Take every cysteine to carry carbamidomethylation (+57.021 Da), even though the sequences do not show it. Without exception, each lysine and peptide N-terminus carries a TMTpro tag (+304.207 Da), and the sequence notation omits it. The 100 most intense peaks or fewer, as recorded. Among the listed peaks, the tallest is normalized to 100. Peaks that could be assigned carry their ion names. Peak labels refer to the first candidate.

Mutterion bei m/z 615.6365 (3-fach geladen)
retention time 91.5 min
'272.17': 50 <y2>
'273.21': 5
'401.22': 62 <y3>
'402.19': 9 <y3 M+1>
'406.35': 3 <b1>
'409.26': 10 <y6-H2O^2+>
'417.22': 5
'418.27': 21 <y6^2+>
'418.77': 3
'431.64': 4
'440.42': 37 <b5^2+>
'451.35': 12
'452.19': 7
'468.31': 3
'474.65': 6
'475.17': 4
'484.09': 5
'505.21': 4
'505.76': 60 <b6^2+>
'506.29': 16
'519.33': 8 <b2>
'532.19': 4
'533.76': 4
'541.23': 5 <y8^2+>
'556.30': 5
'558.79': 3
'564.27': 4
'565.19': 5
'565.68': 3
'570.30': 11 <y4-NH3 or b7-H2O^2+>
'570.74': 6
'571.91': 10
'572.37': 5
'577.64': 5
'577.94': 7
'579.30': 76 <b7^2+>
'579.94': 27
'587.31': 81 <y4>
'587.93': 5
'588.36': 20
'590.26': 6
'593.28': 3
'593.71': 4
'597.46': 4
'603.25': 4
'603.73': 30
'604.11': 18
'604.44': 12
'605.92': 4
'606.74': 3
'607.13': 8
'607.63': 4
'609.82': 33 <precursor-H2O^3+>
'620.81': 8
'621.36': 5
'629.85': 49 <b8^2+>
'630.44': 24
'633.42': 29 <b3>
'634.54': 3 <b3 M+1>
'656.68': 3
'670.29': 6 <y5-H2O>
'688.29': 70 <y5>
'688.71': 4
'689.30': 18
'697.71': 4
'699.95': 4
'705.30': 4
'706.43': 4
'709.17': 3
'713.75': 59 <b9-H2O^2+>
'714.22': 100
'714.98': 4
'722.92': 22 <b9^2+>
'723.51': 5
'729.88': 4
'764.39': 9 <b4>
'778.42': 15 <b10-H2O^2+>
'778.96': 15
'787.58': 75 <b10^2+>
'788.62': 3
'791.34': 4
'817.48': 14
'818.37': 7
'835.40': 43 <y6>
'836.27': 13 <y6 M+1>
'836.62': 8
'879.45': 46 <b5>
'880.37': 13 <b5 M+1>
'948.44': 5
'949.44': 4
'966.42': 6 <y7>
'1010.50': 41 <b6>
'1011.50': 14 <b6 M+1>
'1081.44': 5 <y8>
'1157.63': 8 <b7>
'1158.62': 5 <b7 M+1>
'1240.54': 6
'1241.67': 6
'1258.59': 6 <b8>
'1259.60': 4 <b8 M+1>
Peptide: TLNMDMFTWEPR [confident]
Formula: C76[13C]7H126N18[15N]2O23S2
Precursor error: -2.4 ppm
Explained intensity: 64%
Bonds covered: 10 of 11
Protein match: EGF-like repeat and discoidin I-like domain-containing protein 3 (EDIL3, O43854)
Position in protein: 343-354
Protein's organism: Homo sapiens
Neutral mass: 1843.888 Da

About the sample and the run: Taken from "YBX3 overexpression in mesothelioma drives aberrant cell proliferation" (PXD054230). This one is from Homo sapiens. Conditions of this sample: material: cultured cells; mixed conditions: mesothelioma patient-derived cell lines 7T, 8T, 13T and healthy primary control cells. Enzyme: trypsin. Instrument: Orbitrap Fusion Lumos (fragmentation by CID). Expect fragment mass errors of up to 0.5 m/z.